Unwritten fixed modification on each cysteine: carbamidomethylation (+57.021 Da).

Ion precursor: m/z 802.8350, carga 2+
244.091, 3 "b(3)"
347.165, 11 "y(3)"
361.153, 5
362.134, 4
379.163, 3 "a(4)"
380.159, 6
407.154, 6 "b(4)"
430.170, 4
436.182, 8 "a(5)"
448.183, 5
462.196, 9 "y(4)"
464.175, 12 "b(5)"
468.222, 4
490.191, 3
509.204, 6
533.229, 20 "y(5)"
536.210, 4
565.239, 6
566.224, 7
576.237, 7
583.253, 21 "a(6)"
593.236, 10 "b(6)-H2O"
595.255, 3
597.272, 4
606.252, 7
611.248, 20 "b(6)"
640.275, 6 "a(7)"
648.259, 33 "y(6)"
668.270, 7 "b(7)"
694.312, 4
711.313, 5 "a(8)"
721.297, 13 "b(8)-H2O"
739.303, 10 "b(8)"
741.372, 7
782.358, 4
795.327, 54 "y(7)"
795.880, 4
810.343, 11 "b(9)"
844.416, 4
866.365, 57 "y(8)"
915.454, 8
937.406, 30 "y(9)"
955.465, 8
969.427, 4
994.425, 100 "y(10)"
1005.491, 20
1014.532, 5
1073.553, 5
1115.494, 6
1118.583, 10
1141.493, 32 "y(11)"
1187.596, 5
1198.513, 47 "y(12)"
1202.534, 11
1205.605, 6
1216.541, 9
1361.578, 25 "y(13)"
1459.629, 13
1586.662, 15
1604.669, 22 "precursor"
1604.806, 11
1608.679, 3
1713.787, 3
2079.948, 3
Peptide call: GGEYGFGAAFDADGDR
ID confidence: 99%
Also possible: none in contention
Mods: none
Molecular formula: C69H93N19O26
Protein's organism: Homo sapiens
Neutral mass: 1603.655 Da

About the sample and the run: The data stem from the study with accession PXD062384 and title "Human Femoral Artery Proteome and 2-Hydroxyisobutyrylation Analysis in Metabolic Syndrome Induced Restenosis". Species: Homo sapiens. Protease used: trypsin. Mass spectrometer: timsTOF Pro. Fragment m/z values are singly charged equivalents where a charge could be assigned, and as recorded otherwise.